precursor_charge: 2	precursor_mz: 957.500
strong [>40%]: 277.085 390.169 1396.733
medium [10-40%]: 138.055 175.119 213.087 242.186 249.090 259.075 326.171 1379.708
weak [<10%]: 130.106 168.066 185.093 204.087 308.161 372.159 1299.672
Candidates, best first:
1) M[Oxidation]ELKPGETLNVNFHLR, probability 0.90
Mods: oxidation on M1
Elemental formula: C84H136N24O25S
Theoretical neutral mass: 1912.9829 Da
Protein match: Complement C3 (C3, A0A9L0SDT3)
Location: 461-476
Neutral mass: 1912.985 Da
Order taken from the database: M1-E2, G6-L15
Fragment annotation:
1396.733: y12
277.085: b2
390.169: b3
242.186: int. LK
213.087: b2-CH4SO
326.171: b3-CH4SO
259.075: b2-H2O
175.119: y1
249.090: a2
1379.708: y12-NH3
372.159: b3-H2O
1299.672: y11

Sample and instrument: organism=Equus caballus. The study profiles the equine synovial fluid proteome to find protein markers that separate septic from non-septic joint disease, and osteoarthritis from osteochondrosis. Synovial fluid from clinically diagnosed horses and from healthy abattoir joints was compared by label-free quantitative proteomics. The runs here cover the healthy, osteoarthritis and osteochondrosis groups. Sample details: material: synovial fluid; health: healthy; collection: post mortem, abattoir; extract: ProteoMiner low-abundance protein enrichment, on-bead tryptic digest. The protein sample was treated with trypsin for digestion. Note that the instrument was Q Exactive.